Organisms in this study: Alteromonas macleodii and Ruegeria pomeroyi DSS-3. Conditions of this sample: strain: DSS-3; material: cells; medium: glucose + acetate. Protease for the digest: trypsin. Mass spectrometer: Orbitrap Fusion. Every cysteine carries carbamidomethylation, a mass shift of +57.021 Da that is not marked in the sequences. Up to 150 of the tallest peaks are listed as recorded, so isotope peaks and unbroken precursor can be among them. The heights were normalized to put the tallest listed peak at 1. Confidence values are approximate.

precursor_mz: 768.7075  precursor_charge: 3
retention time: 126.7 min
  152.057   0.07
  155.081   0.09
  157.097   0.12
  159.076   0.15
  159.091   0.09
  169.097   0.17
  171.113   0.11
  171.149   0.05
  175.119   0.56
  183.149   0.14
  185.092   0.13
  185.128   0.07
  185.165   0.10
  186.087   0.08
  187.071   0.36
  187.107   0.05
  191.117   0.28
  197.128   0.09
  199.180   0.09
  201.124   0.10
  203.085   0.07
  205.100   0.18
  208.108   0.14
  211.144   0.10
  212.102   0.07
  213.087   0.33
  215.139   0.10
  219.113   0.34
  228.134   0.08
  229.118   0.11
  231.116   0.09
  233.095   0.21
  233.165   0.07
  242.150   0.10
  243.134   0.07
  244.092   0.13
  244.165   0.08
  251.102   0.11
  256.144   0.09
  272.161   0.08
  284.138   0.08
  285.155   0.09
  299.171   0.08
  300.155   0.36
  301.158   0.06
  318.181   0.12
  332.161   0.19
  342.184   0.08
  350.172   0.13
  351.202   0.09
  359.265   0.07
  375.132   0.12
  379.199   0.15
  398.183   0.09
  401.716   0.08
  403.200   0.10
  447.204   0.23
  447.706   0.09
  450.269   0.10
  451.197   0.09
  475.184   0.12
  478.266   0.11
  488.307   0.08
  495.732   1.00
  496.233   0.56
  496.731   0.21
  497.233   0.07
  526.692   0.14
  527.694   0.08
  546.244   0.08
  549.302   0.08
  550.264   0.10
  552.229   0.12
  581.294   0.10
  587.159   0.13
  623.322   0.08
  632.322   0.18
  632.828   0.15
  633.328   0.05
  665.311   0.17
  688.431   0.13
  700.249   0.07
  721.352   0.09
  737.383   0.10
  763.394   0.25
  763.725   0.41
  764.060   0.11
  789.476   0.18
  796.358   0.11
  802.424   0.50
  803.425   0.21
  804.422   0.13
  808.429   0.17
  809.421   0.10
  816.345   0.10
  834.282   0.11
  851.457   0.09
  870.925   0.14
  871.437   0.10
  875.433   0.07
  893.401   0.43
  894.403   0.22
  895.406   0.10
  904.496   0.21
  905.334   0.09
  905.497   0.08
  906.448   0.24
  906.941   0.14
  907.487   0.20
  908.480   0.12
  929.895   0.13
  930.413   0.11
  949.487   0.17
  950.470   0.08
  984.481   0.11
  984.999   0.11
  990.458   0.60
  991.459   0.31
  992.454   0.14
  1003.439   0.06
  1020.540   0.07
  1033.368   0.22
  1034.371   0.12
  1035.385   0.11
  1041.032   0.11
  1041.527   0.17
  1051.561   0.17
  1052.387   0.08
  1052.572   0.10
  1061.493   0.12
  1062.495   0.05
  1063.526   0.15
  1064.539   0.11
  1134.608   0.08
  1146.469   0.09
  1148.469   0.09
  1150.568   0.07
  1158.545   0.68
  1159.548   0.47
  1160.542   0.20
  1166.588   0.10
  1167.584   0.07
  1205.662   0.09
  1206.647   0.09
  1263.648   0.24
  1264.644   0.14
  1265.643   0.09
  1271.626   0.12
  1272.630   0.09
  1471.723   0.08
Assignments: y3 (359.265), y4 (488.307), y6 (688.431), y7 (789.476), y8 (904.496), y9 (1051.561), y10 (1166.588), y11 (1263.648), y11^2 (632.322), y17^2 (950.470), b2 (219.113), b3 (318.181), y11-H2O^2 (623.322), b5-H2O (550.264), a2 (191.117), y11^2 M+1 (632.828), y11^2 M+2 (633.328), y8 M+1 (905.497), y9 M+1 (1052.572), y10 M+1 (1167.584), y11 M+1 (1264.644), y11 M+2 (1265.643)
Peptide call: AFVSYVMAGDPDFDTSLELVK [0.90]
Molecular formula: C105H158N22O34S | Precursor error: -1.1 ppm | Share of listed intensity explained: 14% | Protein: Tryptophan synthase alpha chain (trpA, Q5LV87) | Residues: 18-38 | Order not shown by the fragments: A1-F2, Y5-D10, S16-L17, L19-K21